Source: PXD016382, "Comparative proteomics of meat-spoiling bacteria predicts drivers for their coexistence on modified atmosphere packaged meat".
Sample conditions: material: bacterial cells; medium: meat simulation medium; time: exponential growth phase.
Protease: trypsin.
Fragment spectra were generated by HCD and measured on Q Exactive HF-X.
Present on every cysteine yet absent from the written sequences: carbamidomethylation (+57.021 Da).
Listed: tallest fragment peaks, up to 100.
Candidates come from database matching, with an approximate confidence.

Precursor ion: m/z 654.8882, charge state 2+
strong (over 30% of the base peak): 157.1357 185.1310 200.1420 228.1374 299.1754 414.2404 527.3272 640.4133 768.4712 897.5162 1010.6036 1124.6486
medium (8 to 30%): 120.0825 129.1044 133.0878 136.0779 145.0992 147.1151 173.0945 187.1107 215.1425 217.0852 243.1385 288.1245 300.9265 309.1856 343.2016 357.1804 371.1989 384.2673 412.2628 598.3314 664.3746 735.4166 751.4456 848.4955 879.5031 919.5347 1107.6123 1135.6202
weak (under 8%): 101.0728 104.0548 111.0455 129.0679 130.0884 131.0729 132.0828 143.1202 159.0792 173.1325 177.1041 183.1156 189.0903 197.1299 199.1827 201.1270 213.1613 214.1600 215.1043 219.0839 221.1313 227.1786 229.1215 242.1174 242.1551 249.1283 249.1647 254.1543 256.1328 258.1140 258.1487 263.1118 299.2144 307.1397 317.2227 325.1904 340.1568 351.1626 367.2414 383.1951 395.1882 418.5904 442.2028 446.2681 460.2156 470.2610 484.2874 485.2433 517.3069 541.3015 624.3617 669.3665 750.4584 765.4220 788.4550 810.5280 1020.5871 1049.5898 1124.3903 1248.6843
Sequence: ALNIEQIIAD[Dehydrated]VK [90%]
Modified residues: dehydration on D10
Calculated monoisotopic mass: 1307.7449 Da
Error: +12.9 ppm
Explained intensity: 69%
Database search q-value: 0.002
Protein: Large ribosomal subunit protein bL12 (rplL, A0A2R7ZU75)
Position in protein: 2-13
Observed mass: 1307.762 Da
Matched peaks: 147.1151 (y1), 343.2016 (y3), 414.2404 (y4), 527.3272 (y5), 640.4133 (y6), 768.4712 (y7), 897.5162 (y8), 1010.6036 (y9), 1124.6486 (y10), 185.1310 (b2), 299.1754 (b3), 412.2628 (b4), 541.3015 (b5), 669.3665 (b6), 129.1044 (y1-18), 130.0884 (y1-17), 325.1904 (y3-18), 750.4584 (y7-18), 751.4456 (y7-17), 879.5031 (y8-18), 1107.6123 (y10-17), 765.4220 (b7-17), 157.1357 (a2), 384.2673 (a4), 199.1827 (int II-28), 200.1420 (int LN-28), 214.1600 (int QI-28), 215.1425 (int IE-28), 227.1786 (int II), 228.1374 (int LN), 242.1551 (int QI), 243.1385 (int IE), 258.1140 (int EQ), 357.1804 (int NIE), 371.1989 (int IEQ), 484.2874 (int IEQI), 485.2433 (int NIEQ), 101.0728 (imm(Q))